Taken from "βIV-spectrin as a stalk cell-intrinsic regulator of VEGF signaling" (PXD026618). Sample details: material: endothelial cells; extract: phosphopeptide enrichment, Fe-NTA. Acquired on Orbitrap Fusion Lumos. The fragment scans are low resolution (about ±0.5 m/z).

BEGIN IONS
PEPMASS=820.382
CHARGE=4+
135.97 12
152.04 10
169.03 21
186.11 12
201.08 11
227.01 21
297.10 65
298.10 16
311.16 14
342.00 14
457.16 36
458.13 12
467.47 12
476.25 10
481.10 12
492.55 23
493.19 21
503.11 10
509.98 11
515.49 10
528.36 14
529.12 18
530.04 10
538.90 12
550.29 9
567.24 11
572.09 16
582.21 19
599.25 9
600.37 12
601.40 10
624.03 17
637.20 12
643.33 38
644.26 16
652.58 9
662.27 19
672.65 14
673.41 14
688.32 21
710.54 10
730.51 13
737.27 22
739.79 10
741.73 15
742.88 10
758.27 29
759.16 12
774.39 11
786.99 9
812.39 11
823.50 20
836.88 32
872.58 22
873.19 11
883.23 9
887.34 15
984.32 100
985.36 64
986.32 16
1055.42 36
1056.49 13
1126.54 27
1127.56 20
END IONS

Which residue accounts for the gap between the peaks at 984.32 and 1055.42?
Spacing 71.10 -> alanine (A), residue mass 71.04.

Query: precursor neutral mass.
3277.499 Da, from (m/z − 1.00728) × 4.

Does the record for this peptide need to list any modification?
Yes, it has phosphorylation on S4.

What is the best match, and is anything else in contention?
VAAS(+79.97)PRPGAEEQAEAQAPAQLAAPEDADAGGPR
Reliability: very high

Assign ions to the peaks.
311.16 = b4-H3PO4 or y3-H2O | 457.16 = y5 | 458.13 = y5 M+1 | 528.36 = y11(2+) | 572.09 = y6 | 624.03 = b13-H3PO4(2+) | 637.20 = b12(2+) | 643.33 = y7 | 662.27 = b6 | 688.32 = b14-H3PO4(2+) | 737.27 = b14(2+) | 758.27 = y8 | 759.16 = y8 M+1 | 823.50 = b17-H3PO4(2+) | 836.88 = b16(2+) | 872.58 = b17(2+) | 887.34 = y9 or b9 | 984.32 = y10 | 985.36 = y10 M+1 | 1055.42 = y11 | 1056.49 = y11 M+1 | 1126.54 = y12 | 1127.56 = y12 M+1